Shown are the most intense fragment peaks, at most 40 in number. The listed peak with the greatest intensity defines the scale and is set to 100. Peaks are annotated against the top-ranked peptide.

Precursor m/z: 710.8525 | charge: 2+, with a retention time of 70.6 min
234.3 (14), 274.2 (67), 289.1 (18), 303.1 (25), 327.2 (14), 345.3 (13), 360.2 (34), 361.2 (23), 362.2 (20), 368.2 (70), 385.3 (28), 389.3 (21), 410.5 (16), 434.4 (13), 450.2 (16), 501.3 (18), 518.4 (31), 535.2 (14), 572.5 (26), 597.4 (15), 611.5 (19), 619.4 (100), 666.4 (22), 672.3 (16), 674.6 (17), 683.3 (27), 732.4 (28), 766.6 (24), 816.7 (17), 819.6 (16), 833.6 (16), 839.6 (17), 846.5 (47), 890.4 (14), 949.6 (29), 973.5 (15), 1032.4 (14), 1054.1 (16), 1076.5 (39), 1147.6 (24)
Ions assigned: 274.2 [y(2) +VR] | 389.3 [y(3) +D] | 518.4 [y(4) +Q(+0.98)] | 619.4 [y(5) +T] | 732.4 [y(6) +I] | 846.5 [y(7) +N] | 1076.5 [y(9) +TE] | 345.3 [b(4)] | 1147.6 [b(11)] | 501.3 [y(4)-NH3] | 327.2 [b(4)-H2O] | 672.3 [b(7)-NH3]
Proposed sequence: VGSTTENITQ(+0.98)DVR
Match probability: 99%
Other candidates: n/a
Mods: deamidation on Q10
Elemental formula: C57H97N17O25
Theoretical neutral mass: 1419.6842 Da
Error: +4.4 ppm
Matched intensity: 41%
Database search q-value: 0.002
Measured neutral mass: 1419.690 Da
Order taken from the database: V1-T4, T5-E6, V12-R13

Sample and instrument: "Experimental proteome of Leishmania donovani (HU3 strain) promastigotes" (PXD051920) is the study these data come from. In terms of species, the sample is from Leishmania donovani. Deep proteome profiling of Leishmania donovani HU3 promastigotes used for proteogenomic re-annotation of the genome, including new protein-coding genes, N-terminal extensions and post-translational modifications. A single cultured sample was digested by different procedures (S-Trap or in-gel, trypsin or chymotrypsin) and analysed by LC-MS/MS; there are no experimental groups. Conditions of this sample: strain: HU3; material: promastigote cells; time: mid-logarithmic growth phase; medium: RPMI with 10% fetal bovine serum and hemin. The protein sample was treated with trypsin for digestion. Data were collected on LTQ Orbitrap Velos. Low-resolution MS/MS; allow 0.5 m/z on fragment masses.